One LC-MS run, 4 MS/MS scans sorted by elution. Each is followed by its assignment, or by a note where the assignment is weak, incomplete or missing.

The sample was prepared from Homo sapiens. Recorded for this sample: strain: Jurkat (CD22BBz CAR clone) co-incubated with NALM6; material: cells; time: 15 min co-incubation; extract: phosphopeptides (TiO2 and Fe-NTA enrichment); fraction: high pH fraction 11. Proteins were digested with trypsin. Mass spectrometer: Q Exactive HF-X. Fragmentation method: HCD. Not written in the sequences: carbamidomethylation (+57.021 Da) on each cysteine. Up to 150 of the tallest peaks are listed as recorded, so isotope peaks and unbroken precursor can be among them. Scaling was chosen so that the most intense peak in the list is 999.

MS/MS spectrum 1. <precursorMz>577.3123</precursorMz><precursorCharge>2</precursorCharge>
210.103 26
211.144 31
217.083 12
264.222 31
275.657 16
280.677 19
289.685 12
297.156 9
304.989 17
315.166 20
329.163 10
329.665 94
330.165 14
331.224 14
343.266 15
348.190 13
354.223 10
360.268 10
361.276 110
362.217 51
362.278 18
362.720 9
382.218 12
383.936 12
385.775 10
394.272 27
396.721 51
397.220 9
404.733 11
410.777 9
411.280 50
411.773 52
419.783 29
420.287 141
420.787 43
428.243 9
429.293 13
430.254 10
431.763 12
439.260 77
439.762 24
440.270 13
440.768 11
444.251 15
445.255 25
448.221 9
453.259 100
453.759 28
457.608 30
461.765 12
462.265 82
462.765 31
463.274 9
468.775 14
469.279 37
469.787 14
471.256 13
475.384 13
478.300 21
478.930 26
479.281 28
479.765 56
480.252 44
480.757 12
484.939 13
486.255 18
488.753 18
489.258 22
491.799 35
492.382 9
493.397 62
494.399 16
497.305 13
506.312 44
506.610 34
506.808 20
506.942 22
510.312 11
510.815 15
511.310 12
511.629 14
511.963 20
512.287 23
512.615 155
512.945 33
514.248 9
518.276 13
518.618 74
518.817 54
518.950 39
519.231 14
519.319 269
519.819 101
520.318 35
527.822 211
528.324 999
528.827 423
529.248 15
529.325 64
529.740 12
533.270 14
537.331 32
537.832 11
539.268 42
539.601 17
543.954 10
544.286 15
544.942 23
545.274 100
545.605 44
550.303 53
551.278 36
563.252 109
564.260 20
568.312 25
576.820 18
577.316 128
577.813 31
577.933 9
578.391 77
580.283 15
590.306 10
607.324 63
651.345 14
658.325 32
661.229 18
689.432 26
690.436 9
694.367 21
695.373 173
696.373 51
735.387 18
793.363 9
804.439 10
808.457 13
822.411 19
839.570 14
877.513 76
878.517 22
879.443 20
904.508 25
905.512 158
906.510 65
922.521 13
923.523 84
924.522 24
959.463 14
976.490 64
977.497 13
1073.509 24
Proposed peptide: TDS[Phospho]R[Label:13C(6)]DK[Label:2H(4)]PLK[Label:2H(4)] - 98%
Calculated monoisotopic mass: 1152.6087 Da
Precursor mass error: +1.2 ppm
Cleavages seen: 5 of 8
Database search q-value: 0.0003
Assigned peaks: 264.222 y2, 361.276 y3, 493.397 y4, 385.775 y6(2+), 469.279 y7(2+), 217.083 b2, 661.229 b5, 343.266 y3-H2O, 475.384 y4-H2O, 839.570 y7-H3PO4, 420.287 y7-H3PO4(2+), 518.276 y8-NH3(2+), 448.221 b4-H3PO4, 563.252 b5-H3PO4, 695.373 b6-H3PO4, 348.190 b6-H3PO4(2+), 396.721 b7-H3PO4(2+), 905.512 b8-H3PO4, 453.259 b8-H3PO4(2+), 528.324 parent-H3PO4(2+), 568.312 parent-H2O(2+), 577.316 parent(2+), 211.144 int(PL), 362.278 y3+i, 397.220 b7-H3PO4(2+)+i, 420.787 y7-H3PO4(2+)+i, 453.759 b8-H3PO4(2+)+i, 494.399 y4+i, 528.827 parent-H3PO4(2+)+i, 529.325 parent-H3PO4(2+)+2i, 564.260 b5-H3PO4+i, 577.813 parent(2+)+i, 696.373 b6-H3PO4+i, 906.510 b8-H3PO4+i

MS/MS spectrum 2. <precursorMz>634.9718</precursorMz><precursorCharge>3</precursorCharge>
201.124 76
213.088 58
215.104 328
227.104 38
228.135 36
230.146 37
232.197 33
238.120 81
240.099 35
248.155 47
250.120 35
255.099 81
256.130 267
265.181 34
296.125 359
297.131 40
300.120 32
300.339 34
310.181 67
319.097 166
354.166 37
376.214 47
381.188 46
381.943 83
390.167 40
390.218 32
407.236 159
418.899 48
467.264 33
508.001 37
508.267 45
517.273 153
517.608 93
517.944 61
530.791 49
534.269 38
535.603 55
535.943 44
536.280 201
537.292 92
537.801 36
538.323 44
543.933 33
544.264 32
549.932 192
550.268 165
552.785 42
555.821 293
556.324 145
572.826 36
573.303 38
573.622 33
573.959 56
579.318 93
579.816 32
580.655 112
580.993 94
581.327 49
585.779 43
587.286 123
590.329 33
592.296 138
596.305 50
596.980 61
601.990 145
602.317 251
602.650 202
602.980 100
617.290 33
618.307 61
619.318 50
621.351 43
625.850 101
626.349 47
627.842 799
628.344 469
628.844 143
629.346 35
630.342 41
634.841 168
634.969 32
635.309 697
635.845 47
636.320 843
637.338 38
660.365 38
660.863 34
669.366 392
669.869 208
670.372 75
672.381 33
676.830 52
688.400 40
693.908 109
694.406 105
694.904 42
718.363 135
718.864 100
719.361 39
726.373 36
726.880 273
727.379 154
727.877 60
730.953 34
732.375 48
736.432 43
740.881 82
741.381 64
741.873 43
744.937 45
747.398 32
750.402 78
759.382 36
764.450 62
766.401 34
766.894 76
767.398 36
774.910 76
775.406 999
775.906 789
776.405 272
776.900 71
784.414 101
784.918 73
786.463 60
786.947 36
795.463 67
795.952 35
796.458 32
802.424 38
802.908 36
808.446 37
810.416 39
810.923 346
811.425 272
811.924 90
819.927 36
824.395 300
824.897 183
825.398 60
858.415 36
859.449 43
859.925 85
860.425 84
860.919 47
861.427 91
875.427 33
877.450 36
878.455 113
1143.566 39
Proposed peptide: SPAPDSAS[Phospho]PTR[Label:13C(6)]LTEPER[Label:13C(6)] - 99%
Calculated monoisotopic mass: 1901.8923 Da
Precursor mass error: +0.7 ppm
Cleavages seen: 9 of 16
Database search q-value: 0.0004
Assigned peaks: 310.181 y2, 407.236 y3, 536.280 y4, 637.338 y5, 750.402 y6, 555.821 y9(2+), 718.363 y12(2+), 824.395 y14(2+), 549.932 y14(3+), 859.925 y15(2+), 256.130 b3, 590.329 y10-H3PO4(2+), 625.850 y11-H3PO4(2+), 669.366 y12-H3PO4(2+), 726.880 y13-H3PO4(2+), 775.406 y14-H3PO4(2+), 810.923 y15-H3PO4(2+), 859.449 y16-H3PO4(2+), 238.120 b3-H2O, 228.135 a3, 602.317 parent-H3PO4(3+), 634.969 parent(3+), 213.088 int(PD), 227.104 int(EP), 300.120 int(PDS), 550.268 y14(3+)+i, 556.324 y9(2+)+i, 602.650 parent-H3PO4(3+)+i, 602.980 parent-H3PO4(3+)+2i, 626.349 y11-H3PO4(2+)+i, 669.869 y12-H3PO4(2+)+i, 670.372 y12-H3PO4(2+)+2i, 718.864 y12(2+)+i, 719.361 y12(2+)+2i, 727.379 y13-H3PO4(2+)+i, 727.877 y13-H3PO4(2+)+2i, 775.906 y14-H3PO4(2+)+i, 776.405 y14-H3PO4(2+)+2i, 776.900 y14-H3PO4(2+)+3i, 811.425 y15-H3PO4(2+)+i, 811.924 y15-H3PO4(2+)+2i, 824.897 y14(2+)+i, 825.398 y14(2+)+2i, 860.425 y15(2+)+i, 860.919 y15(2+)+2i, 861.427 y15(2+)+3i

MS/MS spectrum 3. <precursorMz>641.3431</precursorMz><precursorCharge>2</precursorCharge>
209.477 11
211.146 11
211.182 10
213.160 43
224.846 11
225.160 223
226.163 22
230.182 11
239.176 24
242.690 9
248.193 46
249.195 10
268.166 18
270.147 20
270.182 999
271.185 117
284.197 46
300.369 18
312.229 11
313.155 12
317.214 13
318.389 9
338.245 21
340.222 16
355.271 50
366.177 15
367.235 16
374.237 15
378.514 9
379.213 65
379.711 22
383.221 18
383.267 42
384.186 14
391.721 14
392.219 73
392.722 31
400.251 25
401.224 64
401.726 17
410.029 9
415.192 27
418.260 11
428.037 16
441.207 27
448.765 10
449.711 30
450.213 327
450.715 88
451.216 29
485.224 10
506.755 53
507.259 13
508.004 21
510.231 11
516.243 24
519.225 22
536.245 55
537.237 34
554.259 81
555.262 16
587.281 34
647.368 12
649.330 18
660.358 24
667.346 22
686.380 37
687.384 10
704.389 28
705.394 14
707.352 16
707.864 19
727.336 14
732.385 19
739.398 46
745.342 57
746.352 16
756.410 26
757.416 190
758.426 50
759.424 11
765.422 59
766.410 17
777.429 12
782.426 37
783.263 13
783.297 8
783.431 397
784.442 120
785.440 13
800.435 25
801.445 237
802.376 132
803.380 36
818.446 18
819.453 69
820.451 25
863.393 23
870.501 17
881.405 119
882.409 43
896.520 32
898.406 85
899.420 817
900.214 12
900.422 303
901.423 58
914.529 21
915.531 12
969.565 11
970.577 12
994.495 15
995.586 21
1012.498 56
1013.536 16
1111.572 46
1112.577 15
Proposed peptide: AVVLPGGTATS[Phospho]PK[Label:2H(4)] - 98%
Calculated monoisotopic mass: 1280.6679 Da
Precursor mass error: +2.9 ppm
Cleavages seen: 9 of 12
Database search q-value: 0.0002
Assigned peaks: 248.193 y2, 415.192 y3, 516.243 y4, 587.281 y5, 745.342 y7, 802.376 y8, 899.420 y9, 450.213 y9(2+), 1012.498 y10, 506.755 y10(2+), 1111.572 y11, 270.182 b3, 383.267 b4, 230.182 y2-H2O, 317.214 y3-H3PO4, 418.260 y4-H3PO4, 647.368 y7-H3PO4, 727.336 y7-H2O, 704.389 y8-H3PO4, 801.445 y9-H3PO4, 881.405 y9-H2O, 401.224 y9-H3PO4(2+), 441.207 y9-H2O(2+), 914.529 y10-H3PO4, 994.495 y10-H2O, 355.271 a4, 211.146 int(LP), 213.160 int(VL), 268.166 int(LPG), 312.229 int(VVL), 367.235 int(VLPG), 384.186 int(PGGTA), 249.195 y2+i, 271.185 b3+i, 401.726 y9-H3PO4(2+)+i, 450.715 y9(2+)+i, 451.216 y9(2+)+2i, 507.259 y10(2+)+i, 705.394 y8-H3PO4+i, 746.352 y7+i, 803.380 y8+i, 882.409 y9-H2O+i, 900.422 y9+i, 901.423 y9+2i, 915.531 y10-H3PO4+i, 1112.577 y11+i

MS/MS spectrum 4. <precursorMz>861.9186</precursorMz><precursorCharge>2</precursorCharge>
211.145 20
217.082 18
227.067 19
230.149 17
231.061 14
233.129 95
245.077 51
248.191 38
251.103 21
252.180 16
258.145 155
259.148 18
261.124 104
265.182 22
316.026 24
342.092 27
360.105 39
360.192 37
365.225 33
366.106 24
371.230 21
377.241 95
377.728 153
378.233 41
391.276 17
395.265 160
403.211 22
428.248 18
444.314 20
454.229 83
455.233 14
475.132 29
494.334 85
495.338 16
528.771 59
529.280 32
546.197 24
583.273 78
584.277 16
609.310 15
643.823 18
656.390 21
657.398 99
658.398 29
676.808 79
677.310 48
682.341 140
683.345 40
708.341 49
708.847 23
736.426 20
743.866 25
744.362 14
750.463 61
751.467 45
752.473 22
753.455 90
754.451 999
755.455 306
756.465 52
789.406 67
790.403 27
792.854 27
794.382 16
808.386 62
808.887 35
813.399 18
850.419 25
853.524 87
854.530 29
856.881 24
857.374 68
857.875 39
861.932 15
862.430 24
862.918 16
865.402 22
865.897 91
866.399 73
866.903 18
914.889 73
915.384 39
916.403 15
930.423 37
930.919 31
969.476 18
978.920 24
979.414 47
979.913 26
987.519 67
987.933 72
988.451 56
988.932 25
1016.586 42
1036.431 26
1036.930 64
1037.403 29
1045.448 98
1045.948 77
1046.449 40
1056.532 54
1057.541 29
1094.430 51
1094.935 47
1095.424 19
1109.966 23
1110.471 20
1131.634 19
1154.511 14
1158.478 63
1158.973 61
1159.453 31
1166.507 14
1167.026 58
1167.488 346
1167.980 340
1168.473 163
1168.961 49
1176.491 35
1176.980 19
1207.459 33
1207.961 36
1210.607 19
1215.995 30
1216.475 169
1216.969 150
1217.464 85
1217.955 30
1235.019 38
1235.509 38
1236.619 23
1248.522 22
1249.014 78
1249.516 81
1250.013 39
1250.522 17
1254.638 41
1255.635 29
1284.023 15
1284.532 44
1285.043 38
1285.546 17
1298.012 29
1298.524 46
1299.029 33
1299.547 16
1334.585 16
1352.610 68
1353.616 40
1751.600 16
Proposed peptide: SGIIPTS[Phospho]PTPYTYNK[Label:2H(4)] - 80%
Assigned peaks: 265.182 y2, 428.248 y3, 789.406 y6, 987.519 y8, 1154.511 y9, 1352.610 y11, 676.808 y11(2+), 258.145 b3, 371.230 b4, 1056.532 y9-H3PO4, 528.771 y9-H3PO4(2+), 1254.638 y11-H3PO4, 230.149 a3, 259.148 b3+i, 677.310 y11(2+)+i, 790.403 y6+i, 1057.541 y9-H3PO4+i, 1255.635 y11-H3PO4+i, 1353.616 y11+i